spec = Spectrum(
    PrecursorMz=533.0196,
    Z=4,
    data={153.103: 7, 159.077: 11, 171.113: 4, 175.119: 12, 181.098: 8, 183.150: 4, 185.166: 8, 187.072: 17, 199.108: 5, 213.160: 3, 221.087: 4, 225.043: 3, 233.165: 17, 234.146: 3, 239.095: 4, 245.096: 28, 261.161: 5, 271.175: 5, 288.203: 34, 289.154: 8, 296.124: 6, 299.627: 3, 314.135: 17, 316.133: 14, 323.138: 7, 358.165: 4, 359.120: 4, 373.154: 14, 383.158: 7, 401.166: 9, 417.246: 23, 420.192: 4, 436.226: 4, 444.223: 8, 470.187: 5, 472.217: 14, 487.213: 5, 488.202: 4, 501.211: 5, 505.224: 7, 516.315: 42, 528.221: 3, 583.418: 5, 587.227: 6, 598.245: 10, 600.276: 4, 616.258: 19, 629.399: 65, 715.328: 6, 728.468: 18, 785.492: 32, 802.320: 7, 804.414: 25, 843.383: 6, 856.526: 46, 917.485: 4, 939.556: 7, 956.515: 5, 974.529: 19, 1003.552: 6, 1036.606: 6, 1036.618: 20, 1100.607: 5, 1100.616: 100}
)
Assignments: y1+ +R 175.119, y2+ +L 288.203, y3+ +E 417.246, y4+ +V 516.315, y5+ +L 629.399, y6+ +V 728.468, y7+ +G 785.492, y8+ +A 856.526, y10+ +PM(ox) 1100.616, b2+ +AD 187.072, b6+ 587.227, b8+ +SQ 802.320, y2-NH3+ 271.175, y10-CH4SO+ 1036.618, a2+ 159.077, int. PT-CO 171.113, int. PT-H2O 181.098, int. VL-CO 185.166, int. PT 199.108, int. VL 213.160, int. PM(ox) 245.096, int. DPT-H2O 296.124, int. DPT 314.135, int. APM(ox) 316.133, int. GAPM(ox) 373.154, int. PTDS 401.166, int. PTDSS 488.202, int. PTDSSQ 616.258
Call: ADPTDSSQVGAPM(ox)AGVLVELR
Match confidence: high, 99%
Modifications: oxidation on M13
Elemental formula: C89H149N25O33S
Theoretical neutral mass: 2128.0470 Da
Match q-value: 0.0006

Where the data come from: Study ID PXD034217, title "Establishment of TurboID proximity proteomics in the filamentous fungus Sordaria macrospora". The analysed material came from Sordaria macrospora. Experimental condition: material: mycelium; medium: Sordaria Westergaard's medium with 50 nM biotin and 40 mg/L arginine; time: 4 days growth; treatment: biotin boost 10 µM, 30 min; extract: biotin affinity purification (Strep-Tactin). Proteolysis was carried out with trypsin. The instrument used was Q Exactive HF. Fragment m/z values are singly charged equivalents where a charge could be assigned, and as recorded otherwise.